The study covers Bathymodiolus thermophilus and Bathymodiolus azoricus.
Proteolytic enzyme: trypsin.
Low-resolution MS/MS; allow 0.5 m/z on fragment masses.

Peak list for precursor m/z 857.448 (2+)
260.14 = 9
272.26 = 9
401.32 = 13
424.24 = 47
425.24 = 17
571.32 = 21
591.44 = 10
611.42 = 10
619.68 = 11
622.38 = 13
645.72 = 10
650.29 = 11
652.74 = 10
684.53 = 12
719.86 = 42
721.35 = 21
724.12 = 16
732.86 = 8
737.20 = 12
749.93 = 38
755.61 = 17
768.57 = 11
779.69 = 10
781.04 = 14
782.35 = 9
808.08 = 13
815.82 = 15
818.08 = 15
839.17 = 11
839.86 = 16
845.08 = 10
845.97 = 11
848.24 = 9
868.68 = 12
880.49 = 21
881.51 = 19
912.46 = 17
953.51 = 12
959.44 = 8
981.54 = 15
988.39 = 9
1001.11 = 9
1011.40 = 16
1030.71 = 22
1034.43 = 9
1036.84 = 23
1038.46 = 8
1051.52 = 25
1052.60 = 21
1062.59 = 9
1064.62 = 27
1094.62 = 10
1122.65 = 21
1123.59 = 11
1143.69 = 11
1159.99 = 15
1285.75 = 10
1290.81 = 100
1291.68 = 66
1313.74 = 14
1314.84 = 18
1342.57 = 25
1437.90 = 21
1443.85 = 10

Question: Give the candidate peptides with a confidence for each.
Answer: M(+15.99)EFPEPVIALAVEPR, probability 0.99

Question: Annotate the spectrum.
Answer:
272.26,y_2
401.32,y_3
424.24,b_3
425.24,b_3 isotope
571.32,y_5
622.38,a_5
650.29,b_5
684.53,y_6
719.86,y_13++
755.61,y_7
868.68,y_8
959.44,b_8
1030.71,b_9
1064.62,y_10
1143.69,b_10
1290.81,y_12
1291.68,y_12 isotope
1313.74,b_12
1437.90,y_13

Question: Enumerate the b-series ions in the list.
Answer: b3, b5, b8, b9, b10 and b12.